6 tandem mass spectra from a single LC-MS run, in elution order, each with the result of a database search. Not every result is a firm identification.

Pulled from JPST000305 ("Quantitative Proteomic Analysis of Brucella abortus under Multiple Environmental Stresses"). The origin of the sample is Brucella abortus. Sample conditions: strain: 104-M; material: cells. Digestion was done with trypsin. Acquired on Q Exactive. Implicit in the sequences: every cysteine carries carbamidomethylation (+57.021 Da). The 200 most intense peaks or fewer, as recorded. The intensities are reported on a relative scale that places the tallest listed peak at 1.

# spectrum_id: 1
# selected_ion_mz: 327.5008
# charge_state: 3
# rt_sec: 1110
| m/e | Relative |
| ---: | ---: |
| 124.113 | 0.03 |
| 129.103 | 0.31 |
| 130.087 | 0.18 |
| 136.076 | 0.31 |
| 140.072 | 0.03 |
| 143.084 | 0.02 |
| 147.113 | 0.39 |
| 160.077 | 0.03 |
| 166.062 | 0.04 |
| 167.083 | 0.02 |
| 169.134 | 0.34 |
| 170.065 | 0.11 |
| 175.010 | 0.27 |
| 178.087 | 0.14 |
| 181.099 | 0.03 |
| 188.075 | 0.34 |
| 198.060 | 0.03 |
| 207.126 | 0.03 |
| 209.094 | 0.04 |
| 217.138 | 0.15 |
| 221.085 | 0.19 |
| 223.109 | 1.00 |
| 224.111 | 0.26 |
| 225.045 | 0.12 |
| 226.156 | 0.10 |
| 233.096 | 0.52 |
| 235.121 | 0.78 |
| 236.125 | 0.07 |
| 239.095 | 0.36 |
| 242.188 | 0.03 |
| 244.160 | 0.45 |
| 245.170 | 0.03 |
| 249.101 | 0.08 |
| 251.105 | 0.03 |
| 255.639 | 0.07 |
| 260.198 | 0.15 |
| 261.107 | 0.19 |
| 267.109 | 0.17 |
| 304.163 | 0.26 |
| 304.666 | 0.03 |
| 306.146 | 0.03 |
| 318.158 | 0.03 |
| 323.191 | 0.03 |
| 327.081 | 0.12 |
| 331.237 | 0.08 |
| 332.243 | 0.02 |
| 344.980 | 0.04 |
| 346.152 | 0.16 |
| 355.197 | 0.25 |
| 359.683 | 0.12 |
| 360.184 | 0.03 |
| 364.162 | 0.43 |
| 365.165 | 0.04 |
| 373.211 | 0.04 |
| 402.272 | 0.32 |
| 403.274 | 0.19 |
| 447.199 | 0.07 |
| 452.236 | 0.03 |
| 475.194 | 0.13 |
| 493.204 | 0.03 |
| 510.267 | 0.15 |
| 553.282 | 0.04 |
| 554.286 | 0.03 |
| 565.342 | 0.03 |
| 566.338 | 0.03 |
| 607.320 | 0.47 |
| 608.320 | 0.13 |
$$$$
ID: LMEPHEPK
Confidence: 0.80
Assigned peaks: 129.103 = y1-H2O | 130.087 = y1-NH3 | 147.113 = y1 | 217.138 = a2 | 226.156 = y2-H2O | 255.639 = y4²⁺ | 304.163 = y5²⁺ | 304.666 = y5²⁺ isotope | 346.152 = internal EPH-H2O | 355.197 = y3-H2O | 359.683 = y6-H2O²⁺ | 360.184 = y6-H2O²⁺ isotope | 364.162 = internal EPH | 365.165 = internal EPH isotope | 373.211 = y3 | 493.204 = internal EPHE | 510.267 = y4 | 607.320 = y5 | 608.320 = y5 isotope

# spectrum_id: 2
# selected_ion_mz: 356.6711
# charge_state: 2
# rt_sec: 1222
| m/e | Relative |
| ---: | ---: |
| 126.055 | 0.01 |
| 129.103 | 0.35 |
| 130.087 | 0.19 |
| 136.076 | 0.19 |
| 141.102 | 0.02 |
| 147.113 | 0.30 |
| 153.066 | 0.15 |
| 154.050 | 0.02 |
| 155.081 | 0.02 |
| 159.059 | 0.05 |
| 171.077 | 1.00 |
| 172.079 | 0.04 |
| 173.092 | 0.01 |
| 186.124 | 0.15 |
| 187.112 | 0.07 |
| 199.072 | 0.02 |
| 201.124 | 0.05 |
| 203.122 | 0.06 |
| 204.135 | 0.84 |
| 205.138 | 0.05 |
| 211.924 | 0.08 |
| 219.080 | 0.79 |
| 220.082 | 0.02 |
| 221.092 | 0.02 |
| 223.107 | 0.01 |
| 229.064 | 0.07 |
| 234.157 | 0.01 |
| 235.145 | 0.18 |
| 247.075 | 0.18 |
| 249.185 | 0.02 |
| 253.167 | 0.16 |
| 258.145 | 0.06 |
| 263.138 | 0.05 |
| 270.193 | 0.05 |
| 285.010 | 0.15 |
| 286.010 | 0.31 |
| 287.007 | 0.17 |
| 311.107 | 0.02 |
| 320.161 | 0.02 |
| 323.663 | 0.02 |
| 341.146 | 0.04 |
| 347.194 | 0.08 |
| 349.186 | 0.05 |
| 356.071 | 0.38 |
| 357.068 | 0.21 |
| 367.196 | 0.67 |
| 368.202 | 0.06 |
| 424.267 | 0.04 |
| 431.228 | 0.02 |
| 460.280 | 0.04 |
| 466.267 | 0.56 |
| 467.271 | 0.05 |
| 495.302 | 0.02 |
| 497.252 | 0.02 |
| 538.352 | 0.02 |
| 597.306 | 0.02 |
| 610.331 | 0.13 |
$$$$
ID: no reliable match

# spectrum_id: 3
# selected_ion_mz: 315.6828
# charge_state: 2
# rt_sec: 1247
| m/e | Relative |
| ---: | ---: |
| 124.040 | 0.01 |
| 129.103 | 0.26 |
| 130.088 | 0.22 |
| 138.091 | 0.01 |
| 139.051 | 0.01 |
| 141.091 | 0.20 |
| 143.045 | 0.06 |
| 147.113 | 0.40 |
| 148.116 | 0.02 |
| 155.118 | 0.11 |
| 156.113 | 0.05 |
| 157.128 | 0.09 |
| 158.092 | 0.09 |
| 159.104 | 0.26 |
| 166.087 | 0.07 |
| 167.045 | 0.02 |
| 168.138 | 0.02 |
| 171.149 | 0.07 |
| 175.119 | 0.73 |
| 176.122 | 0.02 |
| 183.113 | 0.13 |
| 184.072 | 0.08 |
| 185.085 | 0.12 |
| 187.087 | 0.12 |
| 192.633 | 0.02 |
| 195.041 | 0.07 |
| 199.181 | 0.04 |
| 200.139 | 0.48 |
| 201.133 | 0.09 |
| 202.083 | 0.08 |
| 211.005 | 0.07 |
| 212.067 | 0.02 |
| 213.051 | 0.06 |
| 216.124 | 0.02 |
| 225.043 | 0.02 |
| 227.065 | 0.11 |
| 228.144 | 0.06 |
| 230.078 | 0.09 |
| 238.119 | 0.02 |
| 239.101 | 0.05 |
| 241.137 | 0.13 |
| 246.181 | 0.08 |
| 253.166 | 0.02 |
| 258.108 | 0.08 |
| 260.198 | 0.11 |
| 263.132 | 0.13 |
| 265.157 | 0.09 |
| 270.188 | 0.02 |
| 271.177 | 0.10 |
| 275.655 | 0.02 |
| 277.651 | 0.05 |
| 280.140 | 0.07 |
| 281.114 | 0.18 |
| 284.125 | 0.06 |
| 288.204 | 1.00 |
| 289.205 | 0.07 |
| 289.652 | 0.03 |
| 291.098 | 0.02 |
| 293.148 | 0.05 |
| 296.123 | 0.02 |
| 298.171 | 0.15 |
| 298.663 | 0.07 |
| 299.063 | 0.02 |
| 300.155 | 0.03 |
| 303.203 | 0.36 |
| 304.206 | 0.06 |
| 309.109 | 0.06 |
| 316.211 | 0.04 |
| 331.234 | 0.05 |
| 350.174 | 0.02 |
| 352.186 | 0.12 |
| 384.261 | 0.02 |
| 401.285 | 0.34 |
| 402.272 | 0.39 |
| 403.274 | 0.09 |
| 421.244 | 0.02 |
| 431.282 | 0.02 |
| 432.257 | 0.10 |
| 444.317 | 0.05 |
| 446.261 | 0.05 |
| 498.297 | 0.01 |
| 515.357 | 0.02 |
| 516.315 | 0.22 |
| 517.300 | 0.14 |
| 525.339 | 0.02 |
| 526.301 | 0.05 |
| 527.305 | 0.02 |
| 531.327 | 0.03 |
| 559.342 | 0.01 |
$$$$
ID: not identified

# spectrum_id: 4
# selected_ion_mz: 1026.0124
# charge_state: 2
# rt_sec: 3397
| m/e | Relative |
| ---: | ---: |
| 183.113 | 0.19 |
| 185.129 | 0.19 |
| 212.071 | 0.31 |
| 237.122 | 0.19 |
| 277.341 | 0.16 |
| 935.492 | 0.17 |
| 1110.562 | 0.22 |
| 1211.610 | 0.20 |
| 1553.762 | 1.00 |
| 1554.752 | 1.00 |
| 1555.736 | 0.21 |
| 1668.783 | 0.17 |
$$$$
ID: none found

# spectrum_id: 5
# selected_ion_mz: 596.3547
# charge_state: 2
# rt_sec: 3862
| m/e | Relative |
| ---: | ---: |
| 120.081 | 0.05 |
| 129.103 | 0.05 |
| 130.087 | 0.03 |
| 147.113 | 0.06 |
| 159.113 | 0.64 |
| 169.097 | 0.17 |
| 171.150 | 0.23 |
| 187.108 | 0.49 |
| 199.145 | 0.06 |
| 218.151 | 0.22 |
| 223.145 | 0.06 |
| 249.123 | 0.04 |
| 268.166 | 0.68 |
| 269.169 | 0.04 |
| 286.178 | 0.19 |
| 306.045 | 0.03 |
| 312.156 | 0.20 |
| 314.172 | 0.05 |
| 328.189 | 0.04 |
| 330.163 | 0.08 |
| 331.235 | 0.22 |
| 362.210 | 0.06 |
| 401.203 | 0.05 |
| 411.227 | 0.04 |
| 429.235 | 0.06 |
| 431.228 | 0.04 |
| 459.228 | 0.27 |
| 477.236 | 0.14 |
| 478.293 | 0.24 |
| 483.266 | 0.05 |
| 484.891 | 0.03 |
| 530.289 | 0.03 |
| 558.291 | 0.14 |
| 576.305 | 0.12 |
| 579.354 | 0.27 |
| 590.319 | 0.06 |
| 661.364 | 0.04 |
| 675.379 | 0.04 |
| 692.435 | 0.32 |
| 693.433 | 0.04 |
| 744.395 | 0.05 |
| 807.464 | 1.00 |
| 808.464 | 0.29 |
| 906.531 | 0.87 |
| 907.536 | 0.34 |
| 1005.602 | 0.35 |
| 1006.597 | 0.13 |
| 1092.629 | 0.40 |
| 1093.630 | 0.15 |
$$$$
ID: unidentified

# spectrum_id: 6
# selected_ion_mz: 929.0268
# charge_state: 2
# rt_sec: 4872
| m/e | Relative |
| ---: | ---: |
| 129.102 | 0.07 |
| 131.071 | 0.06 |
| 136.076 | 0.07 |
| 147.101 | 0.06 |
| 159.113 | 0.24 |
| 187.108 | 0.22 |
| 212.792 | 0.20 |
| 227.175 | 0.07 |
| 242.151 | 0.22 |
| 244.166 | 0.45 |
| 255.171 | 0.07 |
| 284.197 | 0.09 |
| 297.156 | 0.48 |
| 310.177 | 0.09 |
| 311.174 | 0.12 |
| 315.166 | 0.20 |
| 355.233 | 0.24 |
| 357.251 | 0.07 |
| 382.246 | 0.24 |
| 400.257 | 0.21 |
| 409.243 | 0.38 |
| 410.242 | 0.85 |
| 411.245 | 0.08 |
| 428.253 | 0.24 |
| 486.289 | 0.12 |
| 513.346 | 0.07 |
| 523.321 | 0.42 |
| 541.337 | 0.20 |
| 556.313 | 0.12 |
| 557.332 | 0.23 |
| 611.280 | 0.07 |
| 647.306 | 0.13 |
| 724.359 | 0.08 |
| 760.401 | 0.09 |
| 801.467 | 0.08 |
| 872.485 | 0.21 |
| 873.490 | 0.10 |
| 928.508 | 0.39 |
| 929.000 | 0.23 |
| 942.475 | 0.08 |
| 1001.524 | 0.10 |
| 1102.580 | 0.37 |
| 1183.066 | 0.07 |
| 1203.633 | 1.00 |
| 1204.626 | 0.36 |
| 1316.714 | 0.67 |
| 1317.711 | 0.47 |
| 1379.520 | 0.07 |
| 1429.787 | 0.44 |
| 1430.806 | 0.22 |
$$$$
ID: MGSEIFRPALLERIPK
Confidence: 0.80
Assigned peaks: 129.102 = y1-H2O | 244.166 = y2 | 357.251 = y3 | 513.346 = y4 | 1102.580 = b10